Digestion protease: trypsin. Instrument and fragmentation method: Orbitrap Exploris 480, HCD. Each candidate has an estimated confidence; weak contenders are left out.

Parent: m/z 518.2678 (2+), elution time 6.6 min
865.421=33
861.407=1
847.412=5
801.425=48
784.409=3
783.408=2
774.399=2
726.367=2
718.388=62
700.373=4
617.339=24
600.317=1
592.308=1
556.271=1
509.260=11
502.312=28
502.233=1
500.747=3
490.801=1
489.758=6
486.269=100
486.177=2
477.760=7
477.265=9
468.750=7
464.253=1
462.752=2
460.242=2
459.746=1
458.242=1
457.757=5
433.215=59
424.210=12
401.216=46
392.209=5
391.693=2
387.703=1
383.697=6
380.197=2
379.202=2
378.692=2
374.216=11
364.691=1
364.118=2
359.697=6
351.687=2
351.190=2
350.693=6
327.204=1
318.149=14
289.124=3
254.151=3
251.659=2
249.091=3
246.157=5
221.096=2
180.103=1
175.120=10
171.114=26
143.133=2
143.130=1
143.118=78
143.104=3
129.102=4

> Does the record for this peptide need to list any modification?
Yes. Modification entry: oxidation on M3.

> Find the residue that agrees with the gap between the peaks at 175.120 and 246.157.
Observed difference: 71.037. Matching residue: alanine (A). Residue mass: 71.037.

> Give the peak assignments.
143.118	a2
171.114	b2
175.120	y1
221.096	M(+15.99)T-CO internal
246.157	y2
249.091	M(+15.99)T internal
251.659	y4^2
254.151	b3-CH4SO
318.149	b3
350.693	y6-H2O^2
359.697	y6^2
364.118	M(+15.99)TD internal
374.216	y3
401.216	y7-CH4SO^2
424.210	y7-H2O^2
433.215	y7^2
457.757	y8-CH4SO^2
486.269	prec-CH4SO^2
489.758	y8^2
502.312	y4
509.260	prec-H2O^2
600.317	y5-NH3
617.339	y5
700.373	y6-H2O
718.388	y6
801.425	y7-CH4SO
847.412	y7-H2O
865.421	y7

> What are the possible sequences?
1. GIM(+15.99)TDKQAR [99%]

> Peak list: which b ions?
b2 and b3.